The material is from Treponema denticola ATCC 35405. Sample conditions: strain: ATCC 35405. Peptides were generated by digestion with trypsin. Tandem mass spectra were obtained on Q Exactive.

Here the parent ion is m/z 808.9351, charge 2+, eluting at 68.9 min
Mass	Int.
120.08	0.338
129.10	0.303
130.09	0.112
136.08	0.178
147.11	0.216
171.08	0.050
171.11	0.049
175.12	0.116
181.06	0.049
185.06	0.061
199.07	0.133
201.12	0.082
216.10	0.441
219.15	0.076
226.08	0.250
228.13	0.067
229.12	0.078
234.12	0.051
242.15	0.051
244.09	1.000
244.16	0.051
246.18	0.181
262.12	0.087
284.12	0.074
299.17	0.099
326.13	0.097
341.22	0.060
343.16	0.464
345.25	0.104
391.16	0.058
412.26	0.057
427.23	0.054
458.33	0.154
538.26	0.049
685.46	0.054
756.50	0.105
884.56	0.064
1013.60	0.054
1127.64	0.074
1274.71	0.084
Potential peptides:
- NEVFNEQANILVVK | 99%
Modifications: none; Calculated mass: 1615.8570 Da; Precursor mass error: -0.8 ppm; Share of listed intensity explained: 84%; Bonds covered: 11 of 13; From protein: Lipoprotein (TDE_0223, Q73R68); Measured neutral mass: 1615.856 Da
Identified fragments: 147.11 (y1); 246.18 (y2); 345.25 (y3); 458.33 (y4); 685.46 (y6); 756.50 (y7); 884.56 (y8); 1013.60 (y9); 1127.64 (y10); 1274.71 (y11); 244.09 (b2); 343.16 (b3); 129.10 (y1-H2O); 130.09 (y1-NH3); 226.08 (b2-H2O); 326.13 (b3-NH3); 216.10 (a2); 201.12 (int. EV-CO); 228.13 (int. NI); 229.12 (int. EV); 234.12 (int. FN-CO); 262.12 (int. FN); 299.17 (int. ANI); 341.22 (int. NIL); 391.16 (int. FNE); 412.26 (int. ANIL); 427.23 (int. QANI); 120.08 (immonium F)